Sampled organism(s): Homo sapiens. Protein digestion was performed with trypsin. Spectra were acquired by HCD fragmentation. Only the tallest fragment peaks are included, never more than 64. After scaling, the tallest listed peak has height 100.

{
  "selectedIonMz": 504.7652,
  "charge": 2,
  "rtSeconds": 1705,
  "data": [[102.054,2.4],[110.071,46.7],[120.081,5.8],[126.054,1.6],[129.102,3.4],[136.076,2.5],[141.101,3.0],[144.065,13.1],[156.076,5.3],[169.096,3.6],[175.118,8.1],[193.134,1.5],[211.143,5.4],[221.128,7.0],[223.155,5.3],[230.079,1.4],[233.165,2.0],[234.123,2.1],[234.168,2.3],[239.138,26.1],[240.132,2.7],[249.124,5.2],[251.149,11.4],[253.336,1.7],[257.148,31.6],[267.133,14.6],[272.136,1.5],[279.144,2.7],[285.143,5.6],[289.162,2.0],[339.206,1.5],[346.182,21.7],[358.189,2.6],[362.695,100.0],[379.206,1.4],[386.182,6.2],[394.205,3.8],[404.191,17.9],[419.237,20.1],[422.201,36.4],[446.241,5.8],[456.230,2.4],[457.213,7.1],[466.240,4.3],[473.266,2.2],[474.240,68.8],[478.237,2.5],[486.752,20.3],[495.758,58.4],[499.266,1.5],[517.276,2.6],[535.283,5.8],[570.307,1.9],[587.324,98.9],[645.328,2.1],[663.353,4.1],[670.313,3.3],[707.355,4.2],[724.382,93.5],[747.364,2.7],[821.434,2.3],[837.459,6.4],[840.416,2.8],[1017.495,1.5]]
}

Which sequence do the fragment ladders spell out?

Given a precursor m/z of 504.7652 and a charge of 2+, the neutral mass equals 1007.516 Da.

Beginning at water plus a proton (19.018), read the y ions from the C-terminus:
y1 175.118: +156.100 = R
y2 289.162: +114.044 = N
y3 346.182: +57.020 = G
y4 474.240: +128.058 = Q
y5 587.324: +113.084 = L/I
y6 724.382: +137.058 = H
y7 837.459: +113.077 = L/I
MH+ exceeds the last y ion by 171.06, corresponding to possibly G + N (order not shown)

b ions read from the N-terminal end; the starting point is a proton (1.007):
b2 285.143: +284.136 = possibly F + H (order not shown)
b3 422.201: +137.058 = H
b4 535.283: +113.082 = L/I

Combined: <gap 171.06>LHLQGNR. These steps give only the mass of each gap. Leu and Ile weigh the same, so both are written L.

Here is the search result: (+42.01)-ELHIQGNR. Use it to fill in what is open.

(+42.01)-E accounts for the 171.06 gap (calc. 171.053).
The whole peptide comes to 1007.515 Da, against 1007.516 measured.

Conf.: high, 99%
Annotated peaks:
mz,ion
102.054,Imm-E
110.071,Imm-H
144.065,a1
175.118,y1
223.155,int. LH-CO
251.149,int. LH
257.148,a2
267.133,b2-H2O
272.136,y2-NH3
285.143,b2
289.162,y2
346.182,y3
362.695,y6++
379.206,int. HIQ
394.205,a3
404.191,b3-H2O
419.237,y7++
422.201,b3
456.230,y4-H2O
457.213,y4-NH3
474.240,y4
495.758,precursor-H2O++
517.276,b4-H2O
535.283,b4
587.324,y5
645.328,b5-H2O
707.355,y6-NH3
724.382,y6
837.459,y7